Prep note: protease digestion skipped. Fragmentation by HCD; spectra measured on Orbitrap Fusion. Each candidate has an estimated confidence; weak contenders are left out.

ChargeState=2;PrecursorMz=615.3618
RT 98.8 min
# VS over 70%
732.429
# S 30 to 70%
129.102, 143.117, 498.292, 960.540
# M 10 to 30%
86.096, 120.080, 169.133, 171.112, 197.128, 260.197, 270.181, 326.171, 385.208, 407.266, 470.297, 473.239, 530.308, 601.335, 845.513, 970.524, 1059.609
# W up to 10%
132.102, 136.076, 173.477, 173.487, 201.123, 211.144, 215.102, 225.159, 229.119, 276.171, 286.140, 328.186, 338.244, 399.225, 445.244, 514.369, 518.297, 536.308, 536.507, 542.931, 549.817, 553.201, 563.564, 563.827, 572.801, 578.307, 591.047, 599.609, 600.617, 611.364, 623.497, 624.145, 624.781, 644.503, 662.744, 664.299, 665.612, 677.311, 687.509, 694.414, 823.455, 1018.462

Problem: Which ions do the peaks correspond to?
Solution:
mz,ion
132.102,y1
260.197,y2
407.266,y3
536.308,y4
732.429,y6
845.513,y7
960.540,y8
1059.609,y9
530.308,y9^2+
171.112,b2
270.181,b3
385.208,b4
498.292,b5
694.414,b7
823.455,b8
970.524,b9
549.817,b10^2+
518.297,y4-H2O
143.117,a2
470.297,a5
169.133,internal PV-CO
197.128,internal PV
201.123,internal DI-CO
211.144,internal IP
215.102,internal VD
229.119,internal DI
276.171,internal FK
326.171,internal DIP
328.186,internal LVD
473.239,internal PVEF
601.335,internal PVEFK
86.096,immonium L/I
120.080,immonium F

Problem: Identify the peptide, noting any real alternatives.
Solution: GLVDIPVEFKL - 99%

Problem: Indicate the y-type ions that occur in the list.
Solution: y1, y2, y3, y4, y6, y7, y8 and y9.

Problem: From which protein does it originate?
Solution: Endoplasmic reticulum transmembrane helix translocase (ATP13A1, Q9HD20), residues 1161 to 1171.

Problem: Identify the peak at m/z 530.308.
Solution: The ion y9^2+ gives the peak at m/z 530.308; it corresponds to the last 9 residues (VDIPVEFKL), charge 2+.